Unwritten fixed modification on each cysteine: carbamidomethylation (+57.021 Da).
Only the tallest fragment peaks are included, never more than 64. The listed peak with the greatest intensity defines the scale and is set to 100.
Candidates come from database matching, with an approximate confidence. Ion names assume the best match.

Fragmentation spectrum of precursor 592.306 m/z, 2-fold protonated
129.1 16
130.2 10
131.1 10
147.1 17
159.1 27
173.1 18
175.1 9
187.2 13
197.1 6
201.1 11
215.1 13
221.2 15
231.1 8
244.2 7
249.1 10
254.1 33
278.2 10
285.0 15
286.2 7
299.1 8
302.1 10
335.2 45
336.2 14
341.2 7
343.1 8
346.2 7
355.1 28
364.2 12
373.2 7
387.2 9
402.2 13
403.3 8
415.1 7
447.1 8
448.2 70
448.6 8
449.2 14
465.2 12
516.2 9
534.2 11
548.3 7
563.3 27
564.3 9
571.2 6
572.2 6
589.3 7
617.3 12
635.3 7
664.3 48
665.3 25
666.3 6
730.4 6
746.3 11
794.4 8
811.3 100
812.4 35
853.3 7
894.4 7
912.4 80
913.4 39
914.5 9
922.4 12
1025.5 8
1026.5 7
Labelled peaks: 147.1: y1 +K, 278.2: y2 +M, 335.2: y3 +G, 448.2: y4 +I, 563.3: y5 +D, 664.3: y6 +T, 811.3: y7 +F, 912.4: y8 +T, 1025.5: y9 +L, 159.1: b2 +AS, 373.2: b4 +LT, 129.1: y1-H2O, 794.4: y7-NH3, 894.4: y8-H2O, 254.1: b3-H2O, 355.1: b4-H2O, 131.1: a2, 244.2: a3, 564.3: y5 iso1, 665.3: y6 iso1, 812.4: y7 iso1, 913.4: y8 iso1, 1026.5: y9 iso1
Call: ASLTFTDIGMK (prob. 0.99)
Modified residues: none; Elemental formula: C52H86N12O17S; Calculated monoisotopic mass: 1182.5955 Da; Backbone bonds with an ion: 9 of 10; Neutral mass: 1182.597 Da; Stretches of unproven order: A1-S2

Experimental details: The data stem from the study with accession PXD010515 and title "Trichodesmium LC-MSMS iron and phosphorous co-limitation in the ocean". The sample material stems from Trichodesmium erythraeum IMS101. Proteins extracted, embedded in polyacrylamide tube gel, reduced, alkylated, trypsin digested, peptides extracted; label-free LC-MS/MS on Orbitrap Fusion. Sample details: strain: IMS101. Protease used: trypsin. Spectrometer: Orbitrap Fusion. Low-resolution MS/MS; allow 0.5 m/z on fragment masses.